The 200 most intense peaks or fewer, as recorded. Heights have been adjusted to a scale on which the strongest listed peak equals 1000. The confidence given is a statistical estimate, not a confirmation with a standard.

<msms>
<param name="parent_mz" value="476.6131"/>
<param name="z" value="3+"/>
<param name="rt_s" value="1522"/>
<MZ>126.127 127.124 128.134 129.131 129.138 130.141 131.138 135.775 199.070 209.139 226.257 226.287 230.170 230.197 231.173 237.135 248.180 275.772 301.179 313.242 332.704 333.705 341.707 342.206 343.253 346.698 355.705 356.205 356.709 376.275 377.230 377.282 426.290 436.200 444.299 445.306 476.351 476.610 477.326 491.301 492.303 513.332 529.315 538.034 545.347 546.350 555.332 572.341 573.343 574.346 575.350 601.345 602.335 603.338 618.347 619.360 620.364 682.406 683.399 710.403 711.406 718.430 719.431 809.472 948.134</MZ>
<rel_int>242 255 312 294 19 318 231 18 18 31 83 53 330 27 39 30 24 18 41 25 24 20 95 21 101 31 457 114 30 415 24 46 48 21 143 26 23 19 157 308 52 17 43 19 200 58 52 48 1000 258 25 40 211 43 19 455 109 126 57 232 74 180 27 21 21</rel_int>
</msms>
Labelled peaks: [(376.275, "y1"), (491.301, "y2"), (619.360, "y3"), (718.430, "y4"), (343.253, "b1"), (444.299, "b2"), (573.343, "b3"), (710.403, "b4"), (355.705, "b4^2"), (809.472, "b5"), (601.345, "y3-H2O"), (602.335, "y3-NH3"), (301.179, "y3-H2O^2"), (426.290, "b2-H2O"), (555.332, "b3-H2O"), (346.698, "b4-H2O^2"), (545.347, "a3"), (682.406, "a4"), (476.610, "precursor^3"), (209.139, "int. HV-CO"), (237.135, "int. HV"), (230.170, "whole tag"), (126.127, "tag reporter"), (127.124, "tag reporter"), (128.134, "tag reporter"), (129.131, "tag reporter"), (129.138, "tag reporter"), (130.141, "tag reporter"), (131.138, "tag reporter"), (231.173, "whole tag+i"), (356.205, "b4^2+i"), (356.709, "b4^2+2i"), (377.282, "y1+i"), (445.306, "b2+i"), (492.303, "y2+i"), (546.350, "a3+i"), (574.346, "b3+i"), (575.350, "b3+2i"), (603.338, "y3-NH3+i"), (620.364, "y3+i"), (711.406, "b4+i"), (719.431, "y4+i")]
Call: [+229.1629]-LTEHVQDK[+229.1629] (99%)
Modifications: a TMT 6/10/11-plex tag on the N-terminus and a TMT 6/10/11-plex tag on K8
Calculated mass: 1426.8186 Da
Error: -0.8 ppm
Explained intensity: 89%
Cleavages seen: 7 of 7
Taxon: Homo sapiens
Observed mass: 1426.817 Da
Residues whose order the peaks leave open: none

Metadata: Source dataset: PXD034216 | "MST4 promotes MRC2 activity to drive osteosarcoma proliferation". The sample derives from Homo sapiens. Recorded for this sample: strain: SaOS-2; material: osteosarcoma cells; tmt mix: MST4 overexpression and empty vector control, three replicates each. Protein cleavage by trypsin. Acquired on Orbitrap Fusion with HCD.